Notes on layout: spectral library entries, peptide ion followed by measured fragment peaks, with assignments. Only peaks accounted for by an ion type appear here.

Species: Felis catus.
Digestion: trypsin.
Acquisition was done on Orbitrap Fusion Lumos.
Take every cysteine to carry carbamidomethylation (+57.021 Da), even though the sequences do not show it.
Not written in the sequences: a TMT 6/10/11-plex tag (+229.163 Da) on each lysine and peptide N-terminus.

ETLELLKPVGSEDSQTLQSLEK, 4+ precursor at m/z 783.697
101.07 55 imm(Q)
215.14 41 internal-TL
230.17 188 whole tag
359.21 42 b1
376.27 343 y1
487.31 49 y2-H2O
505.32 386 y2
585.25 55 internal-PVGSED
618.40 118 y3
643.41 999 b7^2+
702.38 84 b4
705.43 287 y4
741.47 190 b9^2+
769.98 105 b10^2+
813.49 60 b11^2+
815.47 129 b5
833.49 189 y5
878.02 99 b12^2+
928.55 66 b6
935.53 281 b13^2+
970.04 52 b14-H2O^2+
979.04 180 b14^2+
1034.07 54 b15-H2O^2+
1043.07 164 b15^2+
1084.59 233 b16-H2O^2+
1093.60 124 b16^2+
1150.14 53 b17^2+
1285.80 65 b7
Chance of being right: 0.99

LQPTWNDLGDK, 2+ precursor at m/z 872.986
159.09 53 imm(W)
230.17 999 whole tag
315.26 261 a1
343.25 543 b1
376.27 786 y1
443.32 185 a2
471.31 877 b2
491.30 65 y2
548.32 177 y3
614.26 54 internal-PTWND
661.41 404 y4
669.41 94 b4
776.43 96 y5
863.98 96 parent-H2O^2+
864.46 122 parent-NH3^2+
890.47 169 y6
1076.55 126 y7
1084.56 305 b7
1177.60 135 y8
1274.65 583 y9
1369.69 157 b10
1385.68 94 y10-NH3
Chance of being right: 0.99

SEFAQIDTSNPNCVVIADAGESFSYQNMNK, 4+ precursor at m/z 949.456
120.08 277 imm(F)
136.08 247 imm(Y)
187.07 97 internal-AD
212.10 169 internal-NP
217.08 95 internal-DT
230.17 442 whole tag
292.13 74 internal-YQ
372.13 310 internal-PNC
374.15 75 internal-NCV
376.27 388 y1
446.24 178 b2
471.20 159 internal-PNCV
490.32 604 y2
565.32 102 a3
570.27 215 internal-PNCVV
593.31 411 b3
621.36 347 y3
636.35 71 a4
664.35 490 b4
683.35 72 internal-PNCVVI
718.37 95 y4-NH3
735.40 695 y4
764.41 97 a5
792.41 999 b5
793.87 68 y12-H2O^2+
846.43 214 y5-NH3
863.46 428 y5
905.49 512 b6
1020.52 543 b7
1026.52 324 y6
1096.52 105 y7-NH3
1113.55 406 y7
1121.56 173 b8
1190.58 145 b9-H2O
1208.60 99 b9
1260.62 140 y8
1294.64 73 a10
1304.63 99 b10-H2O
1305.62 167 b10-NH3
1322.64 593 b10
1347.65 117 y9
Chance of being right: 0.99

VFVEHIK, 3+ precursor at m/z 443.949
102.05 126 imm(E)
110.07 671 imm(H)
120.08 169 imm(F)
230.17 884 whole tag
301.24 102 a1
313.71 129 y3^2+
329.24 228 b1
359.25 70 y1-NH3
376.28 999 y1
421.24 109 b5^2+
476.31 412 b2
489.36 560 y2
575.37 292 b3
626.42 65 y3
676.42 71 a4
704.42 582 b4
Chance of being right: 0.99

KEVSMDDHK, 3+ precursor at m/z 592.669
110.07 57 imm(H)
230.17 371 whole tag
257.17 72 y2^2+
314.68 70 y3^2+
358.74 312 b2^2+
376.27 279 y1
408.27 165 b3^2+
451.79 147 b4^2+
481.23 44 y6^2+
513.33 597 y2
517.31 56 b5^2+
574.82 438 b6^2+
586.66 370 parent-H2O^3+
587.43 37 b1
628.36 220 y3
632.33 999 b7^2+
700.86 159 b8^2+
716.47 43 b2
743.39 99 y4
815.54 38 b3
874.42 57 y5
902.56 31 b4
961.46 185 y6
1060.52 52 y7
1148.63 125 b6
1189.57 45 y8
1263.66 178 b7
Chance of being right: 0.99